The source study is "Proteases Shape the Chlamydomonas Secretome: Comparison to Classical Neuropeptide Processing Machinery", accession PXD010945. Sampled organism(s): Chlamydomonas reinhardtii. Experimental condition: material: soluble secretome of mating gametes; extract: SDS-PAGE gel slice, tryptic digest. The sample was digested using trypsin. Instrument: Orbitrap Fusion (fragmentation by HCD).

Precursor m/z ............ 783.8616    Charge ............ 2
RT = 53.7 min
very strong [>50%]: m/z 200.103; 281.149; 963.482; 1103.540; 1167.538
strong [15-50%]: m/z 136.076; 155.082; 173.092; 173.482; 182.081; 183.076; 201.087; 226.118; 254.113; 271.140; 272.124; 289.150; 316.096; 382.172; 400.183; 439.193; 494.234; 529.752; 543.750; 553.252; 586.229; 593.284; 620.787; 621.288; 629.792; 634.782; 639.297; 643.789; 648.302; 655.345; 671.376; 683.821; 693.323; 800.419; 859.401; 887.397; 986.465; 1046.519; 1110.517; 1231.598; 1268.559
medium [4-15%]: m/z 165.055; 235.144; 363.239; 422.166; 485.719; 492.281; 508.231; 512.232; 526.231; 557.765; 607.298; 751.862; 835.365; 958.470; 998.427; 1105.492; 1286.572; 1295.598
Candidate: EAAERQM[+15.9949]AGM[+15.9949]RER (confidence 0.90)
PTMs: oxidation on M7 and oxidation on M10 | Calculated mass: 1565.7039 Da | Intensity explained: 17% | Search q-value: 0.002 | Protein match: Uncharacterized protein (CHLRE_02g145850v5, A8J0X0) | Taxon: Chlamydomonas reinhardtii | Neutral mass: 1565.709 Da | Residues whose order the peaks leave open: E1-A2, E4-G9, M10-R13
What each peak is: 173.092 = a2+, 183.076 = b2-H2O+, 201.087 = b2+, 254.113 = b3-H2O+, 272.124 = b3+, 607.298 = y4+, 639.297 = y10-H2O++, 648.302 = y10++, 683.821 = y11++, 751.862 = parent-CH4SO++, 1231.598 = y10-CH4SO+, 1295.598 = y10+